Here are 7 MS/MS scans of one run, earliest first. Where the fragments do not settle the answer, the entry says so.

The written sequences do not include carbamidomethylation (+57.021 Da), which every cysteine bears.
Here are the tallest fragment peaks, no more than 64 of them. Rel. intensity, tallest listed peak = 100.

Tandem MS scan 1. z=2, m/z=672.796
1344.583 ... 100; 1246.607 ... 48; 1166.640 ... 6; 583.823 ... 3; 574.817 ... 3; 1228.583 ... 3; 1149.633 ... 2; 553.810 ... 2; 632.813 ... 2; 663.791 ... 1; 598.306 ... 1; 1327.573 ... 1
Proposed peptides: {"SRERS[Phospho]PS[Phospho]PLR": 0.45, "S[Phospho]RERSPS[Phospho]PLR": 0.10}
The site of the modification is ambiguous.
Measured neutral mass: 1343.577 Da
Peaks accounted for for the first candidate: 1344.583 = precursor, 663.791 = precursor-18(2+), 598.306 = b5-98

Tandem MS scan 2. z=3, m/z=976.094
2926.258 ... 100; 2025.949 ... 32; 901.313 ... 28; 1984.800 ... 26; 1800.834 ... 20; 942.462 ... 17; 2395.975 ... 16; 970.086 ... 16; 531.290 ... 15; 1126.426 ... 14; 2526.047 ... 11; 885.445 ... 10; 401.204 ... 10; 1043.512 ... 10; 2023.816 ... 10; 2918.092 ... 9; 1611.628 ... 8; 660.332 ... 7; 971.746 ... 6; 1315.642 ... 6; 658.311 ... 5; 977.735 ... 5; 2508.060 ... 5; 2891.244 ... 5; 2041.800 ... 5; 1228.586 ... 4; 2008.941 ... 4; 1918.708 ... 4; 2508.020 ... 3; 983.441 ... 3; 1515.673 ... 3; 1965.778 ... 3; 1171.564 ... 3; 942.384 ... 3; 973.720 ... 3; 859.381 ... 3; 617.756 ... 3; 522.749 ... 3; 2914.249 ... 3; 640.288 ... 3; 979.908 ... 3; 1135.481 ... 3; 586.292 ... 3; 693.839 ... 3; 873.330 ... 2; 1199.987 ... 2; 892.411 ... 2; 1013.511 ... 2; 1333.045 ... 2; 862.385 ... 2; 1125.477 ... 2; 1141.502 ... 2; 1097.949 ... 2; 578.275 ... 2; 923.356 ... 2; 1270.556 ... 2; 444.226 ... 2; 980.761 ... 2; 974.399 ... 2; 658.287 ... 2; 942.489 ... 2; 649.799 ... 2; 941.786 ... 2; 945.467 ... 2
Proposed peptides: {"VTEAPCY[Phospho]PGAPSTEASGQTGPQEPTSAR": 0.90}
Elemental formula: C118H185N34O49PS; Bond coverage: 13 of 27; Protein: Alpha-taxilin (TXLNA, P40222); Protein positions: 518-545; Measured neutral mass: 2925.260 Da; Residues the ladder does not order: V1-A4, P5-C6, P8-A10, P11-E14, P21-Q22, P24-R28
Peaks accounted for: 2926.258 = precursor, 2025.949 = y21, 901.313 = b7, 1984.800 = b19, 1800.834 = y18, 942.462 = y9, 2395.975 = b23, 970.086 = precursor-18(3+), 531.290 = y5, 1126.426 = b10, 2526.047 = y24, 885.445 = y8, 401.204 = b4, 1043.512 = y10, 2023.816 = b20-18, 1611.628 = b15, 660.332 = y6, 1315.642 = y13, 658.311 = y13(2+), 2508.060 = y24-18, 2041.800 = b20, 1228.586 = y12, 2008.941 = y21-17, 1171.564 = y11, 586.292 = y11(2+), 693.839 = y14(2+), 892.411 = y18-17(2+), 658.287 = b6, 649.799 = y13-17(2+)

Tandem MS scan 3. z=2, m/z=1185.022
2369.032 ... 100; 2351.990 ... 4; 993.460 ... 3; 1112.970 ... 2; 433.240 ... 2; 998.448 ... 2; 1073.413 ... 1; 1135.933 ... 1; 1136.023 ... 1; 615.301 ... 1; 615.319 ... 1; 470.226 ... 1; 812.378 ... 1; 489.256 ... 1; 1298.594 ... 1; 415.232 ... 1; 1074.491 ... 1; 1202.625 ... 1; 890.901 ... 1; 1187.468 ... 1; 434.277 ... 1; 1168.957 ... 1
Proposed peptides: {"SSAQLQTNYPSSDNSLY[Phospho]TNAK": 0.15, "SSAQLQTNYPSSDNS[Phospho]LYTNAK": 0.15, "SSAQLQTNYPSS[Phospho]DNSLYTNAK": 0.10, "SSAQLQTNYPS[Phospho]SDNSLYTNAK": 0.10}
The site of the modification is ambiguous.
Measured neutral mass: 2368.029 Da
Peaks accounted for for the first candidate: 2369.032 = precursor, 993.460 = b9, 433.240 = y4, 998.448 = y17(2+), 1136.023 = precursor-98(2+), 615.301 = b6, 470.226 = b5-17, 812.378 = b8-18, 415.232 = y4-18

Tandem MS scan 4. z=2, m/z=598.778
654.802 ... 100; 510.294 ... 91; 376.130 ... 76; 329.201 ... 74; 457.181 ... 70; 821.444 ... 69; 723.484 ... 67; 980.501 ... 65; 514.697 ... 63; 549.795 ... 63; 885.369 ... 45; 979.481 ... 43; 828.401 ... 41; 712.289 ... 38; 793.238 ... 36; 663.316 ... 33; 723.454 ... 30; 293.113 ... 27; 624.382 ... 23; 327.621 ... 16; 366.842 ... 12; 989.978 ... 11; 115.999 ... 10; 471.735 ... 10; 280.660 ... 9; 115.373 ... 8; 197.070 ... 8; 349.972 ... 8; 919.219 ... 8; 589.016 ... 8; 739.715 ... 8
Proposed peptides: {"GCGTVLLS[Phospho]GPR": 0.90}
Elemental formula: C46H82N15O18PS; Bond coverage: 2 of 10; Protein: Large ribosomal subunit protein eL18 (RPL18, Q07020); Protein positions: 133-143; Measured neutral mass: 1195.541 Da; Residues the ladder does not order: G1-C2, G3-T4, V5-R11
Peaks accounted for: 376.130 = b4, 457.181 = b5-18, 821.444 = y7, 549.795 = precursor-98(2+), 979.481 = y9, 723.454 = y7-98, 624.382 = y6-98

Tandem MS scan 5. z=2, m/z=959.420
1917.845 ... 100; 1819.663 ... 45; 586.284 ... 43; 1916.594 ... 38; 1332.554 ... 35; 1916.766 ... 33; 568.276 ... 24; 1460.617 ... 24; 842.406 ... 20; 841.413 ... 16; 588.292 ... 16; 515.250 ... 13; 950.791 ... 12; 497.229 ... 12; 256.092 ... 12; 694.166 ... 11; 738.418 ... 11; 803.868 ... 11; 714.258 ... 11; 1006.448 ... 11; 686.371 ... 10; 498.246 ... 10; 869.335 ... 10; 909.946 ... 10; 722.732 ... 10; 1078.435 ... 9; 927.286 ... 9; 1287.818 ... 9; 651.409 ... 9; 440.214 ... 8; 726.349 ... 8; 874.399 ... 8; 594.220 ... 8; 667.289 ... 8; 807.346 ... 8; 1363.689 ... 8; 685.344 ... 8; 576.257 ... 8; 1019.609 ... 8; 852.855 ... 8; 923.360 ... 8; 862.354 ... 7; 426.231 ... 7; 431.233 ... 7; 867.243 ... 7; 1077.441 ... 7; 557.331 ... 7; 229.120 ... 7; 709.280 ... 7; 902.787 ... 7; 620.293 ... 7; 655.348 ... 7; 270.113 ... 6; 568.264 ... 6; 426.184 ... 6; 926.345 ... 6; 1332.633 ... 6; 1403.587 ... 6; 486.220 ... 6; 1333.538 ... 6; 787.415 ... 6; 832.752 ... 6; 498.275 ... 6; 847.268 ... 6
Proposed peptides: {"GDTALGAPSAPEAFY[Phospho]AGSR": 0.55}
Measured neutral mass: 1916.825 Da
Peaks accounted for: 1917.845 = precursor, 586.284 = b7, 1332.554 = y12, 568.276 = b7-18, 1460.617 = y14, 841.413 = b10, 515.250 = b6, 497.229 = b6-18, 256.092 = b3-18, 1078.435 = y9+i, 440.214 = b5-18, 1077.441 = y9, 1403.587 = y13

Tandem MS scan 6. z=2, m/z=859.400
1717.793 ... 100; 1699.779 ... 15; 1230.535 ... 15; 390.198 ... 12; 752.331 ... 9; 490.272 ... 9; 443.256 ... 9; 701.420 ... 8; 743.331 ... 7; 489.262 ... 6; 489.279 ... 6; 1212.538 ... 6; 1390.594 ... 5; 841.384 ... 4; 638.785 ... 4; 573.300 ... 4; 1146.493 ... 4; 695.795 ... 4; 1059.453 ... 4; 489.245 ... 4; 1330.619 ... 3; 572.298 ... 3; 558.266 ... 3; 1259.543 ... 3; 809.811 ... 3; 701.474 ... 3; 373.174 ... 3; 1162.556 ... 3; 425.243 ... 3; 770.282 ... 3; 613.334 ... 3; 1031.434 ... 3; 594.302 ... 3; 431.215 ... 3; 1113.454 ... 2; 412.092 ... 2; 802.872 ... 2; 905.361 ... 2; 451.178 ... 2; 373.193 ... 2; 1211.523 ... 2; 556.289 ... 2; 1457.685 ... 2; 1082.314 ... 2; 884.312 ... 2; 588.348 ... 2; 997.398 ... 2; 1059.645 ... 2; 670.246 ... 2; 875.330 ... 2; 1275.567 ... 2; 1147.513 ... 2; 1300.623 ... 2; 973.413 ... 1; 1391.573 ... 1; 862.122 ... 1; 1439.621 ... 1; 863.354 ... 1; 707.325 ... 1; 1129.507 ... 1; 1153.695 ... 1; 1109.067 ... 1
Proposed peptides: {"LTLDESY[Phospho]DLVVENK": 0.85, "LTLDES[Phospho]YDLVVENK": 0.10}
The site of the modification is ambiguous.
Elemental formula: C72H117N16O30P; Bond coverage: 8 of 13; Protein: SEC23-interacting protein (SEC23IP, Q9Y6Y8); Protein positions: 631-644; Measured neutral mass: 1716.785 Da; Residues the ladder does not order: S6-D8, L9-V10, E12-K14
Peaks accounted for for the first candidate: 1717.793 = precursor, 390.198 = y3, 752.331 = y12(2+), 443.256 = b4, 701.420 = y6, 743.331 = y12-18(2+), 489.262 = y4, 1390.594 = y11, 1146.493 = y9, 695.795 = y11(2+), 572.298 = b5, 373.174 = y3-17, 425.243 = b4-18, 802.872 = y13(2+), 1211.523 = b10-18, 1275.567 = y10, 1439.621 = b12-18

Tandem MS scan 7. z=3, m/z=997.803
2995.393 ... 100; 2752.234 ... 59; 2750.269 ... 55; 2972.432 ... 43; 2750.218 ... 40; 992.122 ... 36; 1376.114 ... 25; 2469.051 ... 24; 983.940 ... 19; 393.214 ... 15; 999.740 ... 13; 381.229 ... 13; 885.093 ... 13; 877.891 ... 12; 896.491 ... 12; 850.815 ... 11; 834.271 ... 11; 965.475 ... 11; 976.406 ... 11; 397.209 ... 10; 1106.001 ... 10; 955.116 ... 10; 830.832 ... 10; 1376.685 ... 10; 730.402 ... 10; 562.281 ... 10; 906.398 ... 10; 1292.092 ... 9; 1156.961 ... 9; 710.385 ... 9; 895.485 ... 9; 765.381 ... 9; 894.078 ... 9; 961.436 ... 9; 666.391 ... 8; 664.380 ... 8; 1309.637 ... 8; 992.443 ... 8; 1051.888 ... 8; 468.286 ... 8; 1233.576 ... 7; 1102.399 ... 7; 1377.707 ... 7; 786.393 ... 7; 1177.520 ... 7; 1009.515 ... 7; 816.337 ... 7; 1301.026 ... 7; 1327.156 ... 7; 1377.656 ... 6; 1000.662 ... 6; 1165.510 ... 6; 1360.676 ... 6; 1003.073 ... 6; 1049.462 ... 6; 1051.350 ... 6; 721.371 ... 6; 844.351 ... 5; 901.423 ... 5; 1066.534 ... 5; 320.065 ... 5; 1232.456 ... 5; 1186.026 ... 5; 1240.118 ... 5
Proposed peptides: {"QLPALDGSLMGPES[Phospho]PPAQEEEAPVSPHK": 0.85, "QLPALDGSLMGPESPPAQEEEAPVS[Phospho]PHK": 0.05}
The site of the modification is ambiguous.
Elemental formula: C126H200N33O47PS; Bond coverage: 9 of 27; Protein: Protein KRI1 homolog (KRI1, Q8N9T8); Protein positions: 615-642; Measured neutral mass: 2990.387 Da; Residues the ladder does not order: P3-L5, G7-L9, M10-P12, S14-A22, P23-S25, P26-K28
Peaks accounted for for the first candidate: 2750.218 = y26, 992.122 = precursor-17(3+), 2469.051 = y23, 393.214 = b4-17, 381.229 = y3, 397.209 = internal-PALD, 955.116 = y27(3+), 906.398 = y16(2+), 895.485 = b9, 765.381 = b8-17, 664.380 = y6, 1309.637 = b13, 1233.576 = y11-17, 1177.520 = y22(2+), 1009.515 = b10-17, 1066.534 = b11-17, 1186.026 = y23-98(2+)

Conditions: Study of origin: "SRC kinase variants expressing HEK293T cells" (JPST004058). Origin (species): Homo sapiens. Sample conditions: strain: HEK293T; material: cell lysate; extract: TiO2 phosphopeptide enrichment. The sample was digested using trypsin.